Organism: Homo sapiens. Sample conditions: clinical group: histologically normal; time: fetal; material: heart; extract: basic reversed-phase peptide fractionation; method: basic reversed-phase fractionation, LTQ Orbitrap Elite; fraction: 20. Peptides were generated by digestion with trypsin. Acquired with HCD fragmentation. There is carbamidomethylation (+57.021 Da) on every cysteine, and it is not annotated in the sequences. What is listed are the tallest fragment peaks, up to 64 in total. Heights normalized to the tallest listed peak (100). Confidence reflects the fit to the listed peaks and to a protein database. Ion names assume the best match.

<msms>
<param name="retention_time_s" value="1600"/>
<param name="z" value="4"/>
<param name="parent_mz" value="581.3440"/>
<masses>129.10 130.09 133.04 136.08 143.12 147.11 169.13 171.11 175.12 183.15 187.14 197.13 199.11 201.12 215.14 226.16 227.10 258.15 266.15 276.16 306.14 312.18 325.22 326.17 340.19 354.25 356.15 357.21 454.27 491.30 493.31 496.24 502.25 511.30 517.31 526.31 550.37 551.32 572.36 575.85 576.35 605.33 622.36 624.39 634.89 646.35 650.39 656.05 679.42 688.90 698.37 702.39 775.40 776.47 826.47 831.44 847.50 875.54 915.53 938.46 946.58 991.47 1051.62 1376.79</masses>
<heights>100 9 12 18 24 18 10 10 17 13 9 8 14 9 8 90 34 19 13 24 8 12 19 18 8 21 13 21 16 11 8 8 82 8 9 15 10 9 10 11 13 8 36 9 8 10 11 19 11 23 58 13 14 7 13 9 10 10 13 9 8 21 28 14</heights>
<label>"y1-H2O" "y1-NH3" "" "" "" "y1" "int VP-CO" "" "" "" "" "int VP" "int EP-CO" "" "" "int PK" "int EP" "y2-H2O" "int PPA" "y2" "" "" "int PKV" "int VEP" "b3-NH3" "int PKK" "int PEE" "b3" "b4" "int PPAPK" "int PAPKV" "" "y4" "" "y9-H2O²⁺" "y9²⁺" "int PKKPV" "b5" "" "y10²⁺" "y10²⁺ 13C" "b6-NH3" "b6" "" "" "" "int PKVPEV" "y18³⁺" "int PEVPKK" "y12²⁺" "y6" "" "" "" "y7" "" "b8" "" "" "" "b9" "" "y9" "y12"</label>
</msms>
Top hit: KVEPPAPKVPEVPKKPVPEEK (confidence 99%)
Formula: C108H180N26O30 | Precursor error: +4.7 ppm | Intensity explained: 75% | Protein's organism: Homo sapiens | Observed mass: 2321.347 Da